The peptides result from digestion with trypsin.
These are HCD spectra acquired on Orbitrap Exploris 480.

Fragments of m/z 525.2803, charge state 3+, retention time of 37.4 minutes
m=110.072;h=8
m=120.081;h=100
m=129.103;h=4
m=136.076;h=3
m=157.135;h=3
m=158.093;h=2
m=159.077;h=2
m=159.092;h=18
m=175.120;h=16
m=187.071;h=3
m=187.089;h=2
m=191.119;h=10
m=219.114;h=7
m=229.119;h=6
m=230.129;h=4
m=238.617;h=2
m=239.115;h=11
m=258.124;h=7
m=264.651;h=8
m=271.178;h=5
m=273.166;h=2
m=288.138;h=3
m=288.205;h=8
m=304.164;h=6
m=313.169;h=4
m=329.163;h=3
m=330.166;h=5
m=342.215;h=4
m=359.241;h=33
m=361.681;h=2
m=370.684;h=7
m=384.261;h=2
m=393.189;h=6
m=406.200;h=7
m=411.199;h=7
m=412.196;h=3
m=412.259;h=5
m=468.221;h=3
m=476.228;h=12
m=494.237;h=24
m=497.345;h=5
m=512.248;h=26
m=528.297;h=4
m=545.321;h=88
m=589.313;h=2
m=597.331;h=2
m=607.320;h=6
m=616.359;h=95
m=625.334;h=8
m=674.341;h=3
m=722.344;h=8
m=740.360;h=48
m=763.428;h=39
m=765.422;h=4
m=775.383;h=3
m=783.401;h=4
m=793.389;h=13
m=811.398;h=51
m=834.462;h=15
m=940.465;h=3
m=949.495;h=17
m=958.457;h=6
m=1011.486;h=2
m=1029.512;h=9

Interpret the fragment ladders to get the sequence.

Precursor record: m/z 525.2803 | charge 3+ | neutral mass 1572.819 Da.

Here is the y series, read from the C-terminus and starting from water plus a proton (19.018):
y1 175.120: +156.102 = R
y2 288.205: +113.085 = L/I
y3 359.241: +71.036 = A
y4 545.321: +186.080 = W
y5 616.359: +71.038 = A
y6 763.428: +147.069 = F
y7 834.462: +71.034 = A
y8 949.495: +115.033 = D
What remains between the final y ion and the whole peptide (MH+)? 624.33 = residues not identified by this step

b series from the N-terminal end, starting value H+ (1.007):
b2 239.115: +238.108 = perhaps H + T (order unknown)
b4 411.199: +172.084 = perhaps A + T (order unknown)
b5 512.248: +101.049 = T
b6 625.334: +113.086 = L/I
b7 740.360: +115.026 = D
b8 811.398: +71.038 = A
b10 1029.512: +218.114 = perhaps A + F (order unknown)

Reading, N- to C-terminus: [gap 238.108][gap 172.084]TLDAFAWALR (unresolved stretches are given as masses). Mass does not tell L from I, so L stands for either.

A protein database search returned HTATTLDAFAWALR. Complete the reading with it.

The gap of 238.108 is HT, calculated 238.107.
The gap of 172.084 is AT, calculated 172.085.
Its calculated mass is 1572.805 Da, and the precursor gives 1572.819.

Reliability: 0.99
Assignments: y1 at 175.120, y2 at 288.205, y3 at 359.241, y4 at 545.321, y4(2+) at 273.166, y5 at 616.359, y6 at 763.428, y7 at 834.462, y8 at 949.495, b2 at 239.115, b4 at 411.199, b5 at 512.248, b6 at 625.334, b6(2+) at 313.169, b7 at 740.360, b7(2+) at 370.684, b8 at 811.398, b8(2+) at 406.200, b10 at 1029.512, y1-17 at 158.093, y2-17 at 271.178, y3-17 at 342.215, y4-17 at 528.297, y4-17(2+) at 264.651, b4-18 at 393.189, b5-18 at 494.237, b6-18 at 607.320, b6-18(2+) at 304.164, b7-18 at 722.344, b7-18(2+) at 361.681, b8-18 at 793.389, b9-18 at 940.465, b10-18 at 1011.486, a8 at 783.401, internal DA-28 at 159.077, internal DA at 187.071, internal AF-28 at 191.119, internal AF at 219.114, internal LD at 229.119, internal AW-28 at 230.129, internal AW at 258.124, internal AWA at 329.163, internal TLD at 330.166, internal AFAW at 476.228, imm(H) at 110.072, imm(F) at 120.081, imm(W) at 159.092